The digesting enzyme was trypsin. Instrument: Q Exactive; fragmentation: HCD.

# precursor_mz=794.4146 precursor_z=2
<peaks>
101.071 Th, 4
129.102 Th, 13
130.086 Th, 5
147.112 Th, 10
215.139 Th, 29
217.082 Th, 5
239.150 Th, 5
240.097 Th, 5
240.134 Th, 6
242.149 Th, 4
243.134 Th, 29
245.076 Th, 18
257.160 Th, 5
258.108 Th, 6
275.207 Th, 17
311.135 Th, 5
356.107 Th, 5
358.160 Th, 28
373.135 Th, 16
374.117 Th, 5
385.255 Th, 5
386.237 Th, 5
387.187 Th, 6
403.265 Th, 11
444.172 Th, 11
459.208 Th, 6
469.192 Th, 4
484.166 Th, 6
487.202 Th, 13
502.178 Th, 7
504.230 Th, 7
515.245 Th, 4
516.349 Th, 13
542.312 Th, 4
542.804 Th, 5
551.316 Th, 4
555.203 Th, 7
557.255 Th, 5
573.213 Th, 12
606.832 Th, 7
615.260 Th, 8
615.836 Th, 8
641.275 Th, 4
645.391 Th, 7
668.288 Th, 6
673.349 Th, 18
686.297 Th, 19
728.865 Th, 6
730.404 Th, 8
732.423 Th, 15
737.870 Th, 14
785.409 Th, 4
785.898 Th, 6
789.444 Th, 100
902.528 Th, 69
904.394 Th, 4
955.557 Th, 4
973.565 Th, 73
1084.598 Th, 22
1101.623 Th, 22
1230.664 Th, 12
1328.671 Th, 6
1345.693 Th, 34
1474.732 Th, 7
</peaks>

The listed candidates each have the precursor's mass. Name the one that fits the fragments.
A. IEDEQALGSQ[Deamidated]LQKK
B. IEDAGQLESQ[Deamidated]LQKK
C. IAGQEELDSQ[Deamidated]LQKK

Candidate A, IEDEQALGSQ[Deamidated]LQKK. Matched fragment ions of the b and y series: 22 for A, 14 for B and 9 for C.

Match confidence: very strong
Explained peaks: 789.444 = y7, 973.565 = y9, 902.528 = y8, 1345.693 = y12, 215.139 = a2, 243.134 = b2, 358.160 = b3, 1101.623 = y10, 1084.598 = y10-NH3, 686.297 = b6, 245.076 = int. ED, 673.349 = y12 2+, 275.207 = y2, 373.135 = int. DEQ, 732.423 = y6, 737.870 = y13 2+, 129.102 = y1-H2O, 516.349 = y4, 487.202 = b4, 1230.664 = y11, 444.172 = int. DEQA, 403.265 = y3, 147.112 = y1, 615.260 = b5, 615.836 = y11 2+, 645.391 = y5, 1474.732 = y13, 502.178 = int. EDEQ, 606.832 = y11-H2O 2+, 728.865 = y13-H2O 2+, 1328.671 = y12-NH3, 785.898 = prec-NH3 2+, 668.288 = b6-H2O, 258.108 = int. EQ, 459.208 = a4, 387.187 = int. LGSQ[Deamidated], 542.804 = y10-NH3 2+, 385.255 = y3-H2O, 130.086 = y1-NH3, 240.097 = int. EQ-H2O, 356.107 = int. EDE-H2O, 217.082 = int. SQ[Deamidated], 374.117 = int. EDE, 386.237 = y3-NH3, 257.160 = int. QK, 785.409 = prec-H2O 2+, 101.071 = immonium Q, 542.312 = y10-H2O 2+, 551.316 = y10 2+, 955.557 = y9-H2O, 242.149 = int. LQ, 469.192 = b4-H2O